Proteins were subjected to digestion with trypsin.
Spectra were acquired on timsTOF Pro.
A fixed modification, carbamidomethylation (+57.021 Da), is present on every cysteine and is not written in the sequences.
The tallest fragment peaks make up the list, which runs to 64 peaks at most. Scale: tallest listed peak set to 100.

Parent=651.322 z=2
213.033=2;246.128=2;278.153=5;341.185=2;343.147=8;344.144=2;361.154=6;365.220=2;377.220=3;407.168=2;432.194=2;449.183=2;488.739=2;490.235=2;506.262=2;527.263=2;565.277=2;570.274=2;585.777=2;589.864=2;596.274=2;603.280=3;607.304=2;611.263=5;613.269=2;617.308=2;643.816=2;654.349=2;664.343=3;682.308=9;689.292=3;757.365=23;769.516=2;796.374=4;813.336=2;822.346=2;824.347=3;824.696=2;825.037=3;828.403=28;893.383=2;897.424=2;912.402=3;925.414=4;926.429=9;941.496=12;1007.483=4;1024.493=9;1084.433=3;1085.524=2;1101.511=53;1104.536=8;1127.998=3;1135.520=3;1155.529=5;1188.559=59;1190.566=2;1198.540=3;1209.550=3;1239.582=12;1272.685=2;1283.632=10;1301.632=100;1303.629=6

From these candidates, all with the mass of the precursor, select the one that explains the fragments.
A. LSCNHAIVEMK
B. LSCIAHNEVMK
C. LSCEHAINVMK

Option B, LSCIAHNEVMK. Matching b and y ions: 9 for A, 13 for B and 9 for C.

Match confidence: confident, 99%
Interpreted peaks:
1301.632 precursor
1188.559 y10
1101.511 y9
828.403 y7
757.365 y6
941.496 y8
1024.493 b9
343.147 b3-H2O
361.154 b3
278.153 y2
1155.529 b10
796.374 b7
925.414 b8
603.280 y5-NH3
377.220 y3
506.262 y4
432.194 internal SCIA
527.263 b5-H2O
585.777 y10-H2O++
897.424 a8